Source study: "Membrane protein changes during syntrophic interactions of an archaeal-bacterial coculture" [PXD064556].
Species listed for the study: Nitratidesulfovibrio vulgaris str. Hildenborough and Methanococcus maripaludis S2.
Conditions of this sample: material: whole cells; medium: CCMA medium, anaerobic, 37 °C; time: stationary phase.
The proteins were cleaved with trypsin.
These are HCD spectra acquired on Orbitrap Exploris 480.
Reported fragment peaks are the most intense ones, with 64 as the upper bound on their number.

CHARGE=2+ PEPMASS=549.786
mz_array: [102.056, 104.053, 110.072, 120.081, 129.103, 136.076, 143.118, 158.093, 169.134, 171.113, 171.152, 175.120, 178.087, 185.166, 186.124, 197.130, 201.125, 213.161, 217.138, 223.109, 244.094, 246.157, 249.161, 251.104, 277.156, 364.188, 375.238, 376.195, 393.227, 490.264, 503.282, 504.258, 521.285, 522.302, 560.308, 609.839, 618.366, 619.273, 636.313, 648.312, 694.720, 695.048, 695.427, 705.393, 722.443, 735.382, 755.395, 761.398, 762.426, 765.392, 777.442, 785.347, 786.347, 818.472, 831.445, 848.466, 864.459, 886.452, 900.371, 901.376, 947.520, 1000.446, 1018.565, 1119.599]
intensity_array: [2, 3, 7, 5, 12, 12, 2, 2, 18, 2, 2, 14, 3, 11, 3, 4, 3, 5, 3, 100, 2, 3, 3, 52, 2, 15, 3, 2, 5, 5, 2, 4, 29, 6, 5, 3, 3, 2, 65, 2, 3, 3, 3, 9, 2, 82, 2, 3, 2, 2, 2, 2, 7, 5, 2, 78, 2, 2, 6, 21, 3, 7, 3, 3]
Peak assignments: {"120.081": "imm. F", "136.076": "imm. Y", "158.093": "y1-NH3+", "175.120": "y1+", "185.166": "int LV-CO", "213.161": "int LV", "223.109": "a2+", "244.094": "int DQ", "246.157": "y2+", "249.161": "int YL-CO", "251.104": "b2+", "277.156": "int YL", "364.188": "b3+", "393.227": "y3+", "504.258": "y4-NH3+", "521.285": "y4+", "636.313": "y5+", "735.382": "y6+", "831.445": "y7-NH3+", "848.466": "y7+"}
ID: SYLVDQFAR (99%)
Intensity explained: 72%
Bond coverage: 7 of 8
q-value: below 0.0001
Source protein: endopeptidase La (DVU_1893, Q72AU7)
Observed mass: 1097.557 Da